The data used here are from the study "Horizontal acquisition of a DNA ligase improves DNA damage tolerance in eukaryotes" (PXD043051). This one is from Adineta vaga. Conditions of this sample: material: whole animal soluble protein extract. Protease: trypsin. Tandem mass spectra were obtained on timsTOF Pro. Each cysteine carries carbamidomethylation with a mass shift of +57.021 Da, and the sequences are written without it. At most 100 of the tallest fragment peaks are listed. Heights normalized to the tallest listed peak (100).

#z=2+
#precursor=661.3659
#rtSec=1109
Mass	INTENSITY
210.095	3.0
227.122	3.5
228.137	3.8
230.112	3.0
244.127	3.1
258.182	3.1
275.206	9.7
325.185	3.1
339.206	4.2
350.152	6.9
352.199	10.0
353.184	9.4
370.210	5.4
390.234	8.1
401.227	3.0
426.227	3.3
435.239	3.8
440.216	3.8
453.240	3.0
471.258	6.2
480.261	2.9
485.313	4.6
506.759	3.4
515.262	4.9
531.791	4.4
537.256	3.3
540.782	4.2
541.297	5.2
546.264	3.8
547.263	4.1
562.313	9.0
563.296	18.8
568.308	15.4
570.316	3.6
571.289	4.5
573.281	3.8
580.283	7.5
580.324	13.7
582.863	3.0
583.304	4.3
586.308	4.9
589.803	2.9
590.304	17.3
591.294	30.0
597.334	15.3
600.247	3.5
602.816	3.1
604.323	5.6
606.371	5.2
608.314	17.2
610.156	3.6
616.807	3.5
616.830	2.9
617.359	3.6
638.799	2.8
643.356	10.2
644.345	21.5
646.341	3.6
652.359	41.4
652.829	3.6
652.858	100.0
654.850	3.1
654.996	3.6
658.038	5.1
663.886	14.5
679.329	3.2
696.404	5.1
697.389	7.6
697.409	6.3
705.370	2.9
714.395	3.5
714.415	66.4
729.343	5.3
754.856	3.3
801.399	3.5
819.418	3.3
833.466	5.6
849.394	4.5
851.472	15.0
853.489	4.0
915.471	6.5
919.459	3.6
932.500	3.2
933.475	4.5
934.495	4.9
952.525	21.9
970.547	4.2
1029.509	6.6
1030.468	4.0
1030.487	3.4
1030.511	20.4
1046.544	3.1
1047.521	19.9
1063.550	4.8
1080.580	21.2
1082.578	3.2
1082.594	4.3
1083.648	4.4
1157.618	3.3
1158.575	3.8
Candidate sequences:
#1 QLQTHPNIDKK - 0.99
Mods: none | Theoretical neutral mass: 1320.7150 Da | Error: +1.7 ppm | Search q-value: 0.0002 | Peptide ends: one end was not made by the enzyme
Peak labels:
  652.858 precursor-NH3 2+
  714.415 y6
  652.359 precursor-H2O 2+
  591.294 b5-NH3
  952.525 y8
  1080.580 y9
  1047.521 b9
  590.304 b5-H2O
  608.314 b5
  568.308 int(PNIDK)
  597.334 y10 2+
  851.472 y7
  580.324 a5
  352.199 b3-H2O
  275.206 y2
  353.184 b6 2+
  390.234 y3
  697.389 y6-NH3
  1029.509 b9-H2O
  915.471 b8-NH3
  471.258 b4
  833.466 y7-H2O
  370.210 b3
  696.404 y6-H2O
  934.495 y8-H2O
  515.262 b9-H2O 2+
  1063.550 y9-NH3
  485.313 y4-H2O
  531.791 y9-H2O 2+
  440.216 int(PNID)
  1158.575 b10-NH3
  617.359 y5
  801.399 b7-H2O
  1030.487 b9-NH3
  819.418 b7
  1157.618 b10-H2O
  932.500 b8
  325.185 int(PNI)
  258.182 y2-NH3
  244.127 int(DK)
  230.112 int(QT)
  453.240 b4-H2O
  705.370 b6